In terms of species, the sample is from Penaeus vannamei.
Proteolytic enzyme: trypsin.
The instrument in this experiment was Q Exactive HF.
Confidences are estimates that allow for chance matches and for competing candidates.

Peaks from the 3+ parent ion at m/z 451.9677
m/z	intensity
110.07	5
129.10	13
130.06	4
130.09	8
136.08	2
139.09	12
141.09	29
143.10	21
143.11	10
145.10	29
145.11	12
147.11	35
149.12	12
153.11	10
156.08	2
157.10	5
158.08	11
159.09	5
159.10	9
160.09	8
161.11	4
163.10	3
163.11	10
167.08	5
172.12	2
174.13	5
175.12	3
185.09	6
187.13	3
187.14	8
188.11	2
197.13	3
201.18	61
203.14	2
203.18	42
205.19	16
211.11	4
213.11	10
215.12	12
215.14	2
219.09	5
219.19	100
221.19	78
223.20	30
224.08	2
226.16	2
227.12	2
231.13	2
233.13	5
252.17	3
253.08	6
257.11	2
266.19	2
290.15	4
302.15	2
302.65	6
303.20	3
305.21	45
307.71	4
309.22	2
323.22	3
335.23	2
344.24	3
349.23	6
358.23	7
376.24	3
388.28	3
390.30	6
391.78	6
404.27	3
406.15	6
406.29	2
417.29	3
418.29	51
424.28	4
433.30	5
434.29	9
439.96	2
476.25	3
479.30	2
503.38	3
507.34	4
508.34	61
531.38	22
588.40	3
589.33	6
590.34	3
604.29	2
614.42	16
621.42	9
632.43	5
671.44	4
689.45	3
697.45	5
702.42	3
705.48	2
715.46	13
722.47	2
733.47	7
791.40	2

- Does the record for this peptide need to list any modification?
  Yes - an iTRAQ 8-plex tag on the N-terminus and an iTRAQ 8-plex tag on K7.

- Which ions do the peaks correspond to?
  y1²⁺ +K(+304.21) 226.16 | y2 +G 508.34 | y3 +I 621.42 | y4 +T 722.47 | b1 +(+304.21)-L 418.29 | b2 +L 531.38 | b3 +T 632.43 | b4 +T 733.47 | y1-H2O 433.30 | y1-NH3 434.29 | b3-H2O 614.42 | b4-H2O 715.46 | a1 390.30 | a2 503.38 | a4 705.48 | cleaved tag 305.21

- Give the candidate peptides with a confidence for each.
  (+304.21)-LLTTIGK(+304.21) (confidence 0.99)